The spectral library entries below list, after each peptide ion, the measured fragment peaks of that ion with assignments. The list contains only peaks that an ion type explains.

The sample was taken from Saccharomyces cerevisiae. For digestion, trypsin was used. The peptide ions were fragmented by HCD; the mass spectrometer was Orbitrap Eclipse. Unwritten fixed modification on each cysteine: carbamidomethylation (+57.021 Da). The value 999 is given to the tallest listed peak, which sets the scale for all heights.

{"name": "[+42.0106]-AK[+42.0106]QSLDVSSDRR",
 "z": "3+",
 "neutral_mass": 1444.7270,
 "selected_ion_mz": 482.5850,
 "peaks": {"126.0916": [986, "immonium K(ac)-NH3"],"143.1182": [65, "immonium K(ac)"],"166.1142": [158, "y2^2+"],"173.1291": [102, "int SL-CO"],"175.1196": [257, "y1"],"187.1083": [37, "int VS"],"201.1240": [45, "int SL"],"216.0989": [36, "int QS"],"266.1505": [34, "b2-H2O"],"284.1617": [225, "b2"],"299.1725": [166, "int K[+42.0106]Q"],"310.6601": [45, "y5^2+"],"313.2106": [50, "y2-H2O"],"314.1944": [39, "y2-NH3"],"316.1512": [85, "int SLD"],"331.2211": [348, "y2"],"360.1944": [621, "y6^2+"],"386.2043": [37, "int K[+42.0106]QS"],"417.7081": [116, "y7^2+"],"444.2108": [40, "int QSLD"],"444.9015": [71, "y11^3+"],"474.2499": [150, "y8^2+"],"508.7606": [58, "y9-H2O^2+"],"516.2531": [41, "y4-NH3"],"517.7660": [999, "y9^2+"],"572.7898": [295, "y10-H2O^2+"],"573.2836": [760, "y10-NH3^2+"],"581.7952": [776, "y10^2+"],"603.2860": [180, "y5-NH3"],"620.3120": [58, "y5"],"657.8425": [37, "y11-H2O^2+"],"658.3394": [38, "y11-NH3^2+"],"666.8480": [440, "y11^2+"],"702.3547": [68, "y6-NH3"],"719.3804": [77, "y6"],"817.3821": [116, "y7-NH3"],"834.4067": [43, "y7"],"1017.4988": [51, "y9-NH3"]}}
Match confidence: confident, 99%

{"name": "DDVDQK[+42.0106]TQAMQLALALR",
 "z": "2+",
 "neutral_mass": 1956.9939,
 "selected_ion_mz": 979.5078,
 "peaks": {"175.1192": [110, "y1"],"203.0664": [26, "a2"],"215.1034": [26, "int DV"],"231.0618": [100, "b2"],"244.0933": [80, "int DQ"],"271.1769": [21, "y2-NH3"],"272.1611": [28, "int K[+42.0106]T"],"288.2040": [119, "y2"],"299.1721": [43, "int QK[+42.0106]"],"302.1358": [23, "a3"],"330.1304": [120, "b3"],"343.1618": [32, "int VDQ"],"359.2409": [238, "y3"],"382.2094": [39, "int QK[+42.0106]T-H2O"],"400.2197": [38, "int QK[+42.0106]T"],"414.1993": [95, "int DQK[+42.0106]"],"445.1575": [115, "b4"],"472.3251": [182, "y4"],"513.2677": [24, "int VDQK[+42.0106]"],"515.2487": [28, "int DQK[+42.0106]T"],"543.3625": [247, "y5"],"555.2058": [23, "b5-H2O"],"573.2161": [89, "b5"],"656.4465": [169, "y6"],"725.3111": [45, "b6-H2O"],"726.2994": [26, "b6-NH3"],"743.3212": [131, "b6"],"748.4256": [42, "y13-H2O^2+"],"748.9264": [42, "y13-H2O^2+ M+1"],"767.4777": [22, "y7-NH3"],"784.5049": [231, "y7"],"826.3589": [36, "b7-H2O"],"844.3723": [35, "b7"],"915.5455": [371, "y8"],"972.4327": [21, "b8"],"986.5831": [531, "y9"],"1025.4561": [22, "b9-H2O"],"1026.4481": [23, "b9-NH3"],"1043.4648": [56, "b9"],"1097.6165": [81, "y10-NH3"],"1114.6418": [512, "y10"],"1198.6646": [49, "y11-NH3"],"1215.6895": [999, "y11"],"1368.7764": [41, "y12-NH3"],"1385.7966": [390, "y12"],"1496.8306": [55, "y13-NH3"],"1513.8567": [60, "y13"],"1628.8848": [82, "y14"]}}
Match confidence: confident, 99%

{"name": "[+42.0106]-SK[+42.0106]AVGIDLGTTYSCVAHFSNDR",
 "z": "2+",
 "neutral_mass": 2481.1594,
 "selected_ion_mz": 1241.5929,
 "peaks": {"175.1191": [79, "y1"],"242.1503": [22, "int K[+42.0106]A"],"282.1457": [999, "b2-H2O"],"286.1405": [39, "int GID"],"290.1465": [33, "y2"],"300.1562": [320, "b2"],"341.2187": [30, "int K[+42.0106]AV"],"353.1825": [80, "b3-H2O"],"371.1930": [941, "b3"],"385.2093": [60, "int VGID"],"399.2226": [21, "int GIDL"],"404.1888": [31, "y3"],"452.2514": [48, "b4-H2O"],"470.2619": [310, "b4"],"491.2218": [169, "y4"],"509.2729": [32, "b5-H2O"],"527.2834": [302, "b5"],"638.2898": [245, "y5"],"640.3676": [68, "b6"],"755.3951": [32, "b7"],"758.3232": [24, "y6-NH3"],"775.3489": [256, "y6"],"846.3857": [250, "y7"],"864.3959": [47, "y15^2+"],"945.4534": [114, "y8"],"978.4487": [23, "y17^2+"],"1006.9586": [61, "y18^2+"],"1105.4863": [84, "y9"],"1192.5175": [189, "y10"],"1355.5828": [169, "y11"],"1439.6071": [37, "y12-NH3"],"1456.6324": [200, "y12"],"1557.6809": [102, "y13"],"1596.6925": [45, "y14-H2O"],"1597.6857": [51, "y14-NH3"],"1614.7015": [354, "y14"],"1710.7645": [41, "y15-NH3"],"1727.7850": [194, "y15"],"1824.8015": [24, "y16-H2O"],"1825.7921": [67, "y16-NH3"],"1842.8113": [288, "y16"],"1955.8932": [74, "y17"],"1994.9091": [43, "y18-H2O"]}}
Match confidence: confident, 99%

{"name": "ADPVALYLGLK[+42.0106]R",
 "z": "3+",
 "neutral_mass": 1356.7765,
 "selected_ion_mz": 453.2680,
 "peaks": {"126.0916": [160, "immonium K(ac)-NH3"],"136.0760": [323, "immonium Y"],"143.1182": [56, "immonium K(ac)"],"159.0769": [87, "a2"],"169.1341": [204, "int PV-CO"],"171.1137": [24, "int VA"],"175.1196": [110, "y1"],"187.0720": [95, "b2"],"197.1291": [144, "int PV"],"229.6593": [23, "y3^2+"],"249.1604": [47, "int LY-CO"],"258.1692": [18, "y4^2+"],"268.1664": [339, "int PVA"],"277.1555": [28, "int LY"],"284.1255": [25, "b3"],"284.1986": [24, "int LK[+42.0106]"],"314.7117": [45, "y5^2+"],"328.1991": [75, "y2-NH3"],"341.2193": [45, "int GLK[+42.0106]"],"345.2255": [153, "y2"],"348.1931": [27, "int ALY"],"355.1978": [20, "a4"],"381.2507": [198, "int PVAL"],"383.1940": [46, "b4"],"458.3095": [125, "y3"],"498.3038": [25, "y4-NH3"],"515.3309": [999, "y4"],"544.3143": [95, "int PVALY"],"567.3150": [116, "b6"],"628.4149": [307, "y5"],"730.3771": [42, "b7"],"791.4783": [161, "y6"],"904.5615": [59, "y7"],"975.5982": [158, "y8"],"1074.6681": [36, "y9"]}}
Match confidence: confident, 99%

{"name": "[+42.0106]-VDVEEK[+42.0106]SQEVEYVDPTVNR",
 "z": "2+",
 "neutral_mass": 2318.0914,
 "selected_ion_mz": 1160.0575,
 "peaks": {"175.1192": [69, "y1"],"201.1233": [17, "int TV"],"229.1186": [32, "a2"],"241.0825": [22, "int EE-H2O"],"257.1137": [59, "b2"],"258.1086": [33, "int QE"],"259.0930": [45, "int EE"],"272.1364": [25, "y2-NH3"],"289.1626": [92, "y2"],"300.1568": [38, "int EK[+42.0106]"],"328.1872": [63, "a3"],"344.1454": [52, "int DVE"],"356.1822": [174, "b3"],"358.1621": [16, "int VEE"],"368.1926": [15, "int K[+42.0106]SQ-H2O"],"386.2034": [16, "int K[+42.0106]SQ"],"387.1877": [17, "int EK[+42.0106]S"],"388.2300": [27, "y3"],"411.1878": [76, "int EEK[+42.0106]-H2O"],"429.1983": [44, "int EEK[+42.0106]"],"473.1915": [18, "int DVEE"],"485.2247": [179, "b4"],"515.2465": [29, "int EK[+42.0106]SQ"],"568.3187": [23, "y5-H2O"],"569.3055": [56, "y5-NH3"],"586.3312": [999, "y5"],"614.2667": [141, "b5"],"684.3356": [17, "y6-NH3"],"701.3577": [201, "y6"],"784.3737": [53, "b6"],"800.4267": [45, "y7"],"871.4032": [17, "b7"],"963.4893": [138, "y8"],"1092.5302": [122, "y9"],"1128.4999": [61, "b9"],"1191.5997": [86, "y10"],"1320.6436": [71, "y11"],"1431.6851": [27, "y12-NH3"],"1448.7062": [48, "y12"],"1535.7355": [135, "y13"],"1705.8395": [38, "y14"],"1834.8794": [35, "y15"]}}
Match confidence: confident, 99%